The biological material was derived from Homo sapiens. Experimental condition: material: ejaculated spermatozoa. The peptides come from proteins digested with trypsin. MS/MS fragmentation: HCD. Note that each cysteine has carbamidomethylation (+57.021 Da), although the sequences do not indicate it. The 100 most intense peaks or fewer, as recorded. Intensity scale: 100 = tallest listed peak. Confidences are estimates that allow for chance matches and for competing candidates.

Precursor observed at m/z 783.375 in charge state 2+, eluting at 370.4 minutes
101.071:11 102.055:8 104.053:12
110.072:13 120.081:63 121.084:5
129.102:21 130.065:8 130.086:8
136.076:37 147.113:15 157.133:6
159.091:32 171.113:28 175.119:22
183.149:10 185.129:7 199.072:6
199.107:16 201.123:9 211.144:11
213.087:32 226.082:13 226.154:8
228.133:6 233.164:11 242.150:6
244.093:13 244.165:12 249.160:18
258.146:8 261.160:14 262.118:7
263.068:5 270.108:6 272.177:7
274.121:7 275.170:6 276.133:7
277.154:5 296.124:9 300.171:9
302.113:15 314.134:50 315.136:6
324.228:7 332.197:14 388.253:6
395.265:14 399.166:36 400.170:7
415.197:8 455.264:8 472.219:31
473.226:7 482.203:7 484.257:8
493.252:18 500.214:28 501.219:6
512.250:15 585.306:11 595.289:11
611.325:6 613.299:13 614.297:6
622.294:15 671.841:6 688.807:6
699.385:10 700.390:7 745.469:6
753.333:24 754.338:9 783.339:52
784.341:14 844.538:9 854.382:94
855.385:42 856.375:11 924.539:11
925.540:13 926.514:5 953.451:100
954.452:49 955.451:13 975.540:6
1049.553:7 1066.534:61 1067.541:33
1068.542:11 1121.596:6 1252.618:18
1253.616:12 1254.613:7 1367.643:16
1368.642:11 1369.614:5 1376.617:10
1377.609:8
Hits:
  TPDWLVTMENGFR [0.99]
Elemental formula: C70H104N18O21S | Calculated mass: 1564.7344 Da | Protein: Protein FAM170A (FAM170A, A1A519) | Species: Homo sapiens | Neutral mass: 1564.735 Da | Stretches of unproven order: T1-P2, N10-F12
Assignments: 953.451 [y8+] | 854.382 [y7+] | 120.081 [imm. F] | 1066.534 [y9+] | 314.134 [b3+] | 954.452 [y8+ iso1] | 855.385 [y7+ iso1] | 399.166 [int(PDW)] | 1067.541 [y9+ iso1] | 159.091 [imm. W] | 213.087 [int(PD)] | 472.219 [a4+] | 500.214 [b4+] | 171.113 [a2+] | 753.333 [y6+] | 175.119 [y1+] | 1252.618 [y10+] | 493.252 [y4+] | 199.107 [b2+] | 1367.643 [y11+] | 512.250 [int(PDWL)] | 622.294 [y5+] | 302.113 [int(DW)] | 613.299 [b5+] | 244.093 [int(EN)] | 955.451 [y8+ iso2] | 226.082 [int(EN-H2O)] | 1253.616 [y10+ iso1] | 104.053 [imm. M] | 595.289 [b5-H2O+] | 585.306 [a5+] | 1368.642 [y11+ iso1] | 1068.542 [y9+ iso2] | 754.338 [y6+ iso1] | 300.171 [int(WL)] | 296.124 [b3-H2O+] | 201.123 [int(VT)] | 102.055 [imm. E] | 415.197 [int(DWL)] | 400.170 [int(PDW) iso1] | 1254.613 [y10+ iso2] | 274.121 [int(DW-CO)] | 272.177 [int(WL-CO)] | 473.226 [a4+ iso1] | 482.203 [b4-H2O+] | 315.136 [b3+ iso1] | 501.219 [b4+ iso1] | 614.297 [b5+ iso1] | 121.084 [imm. F iso1]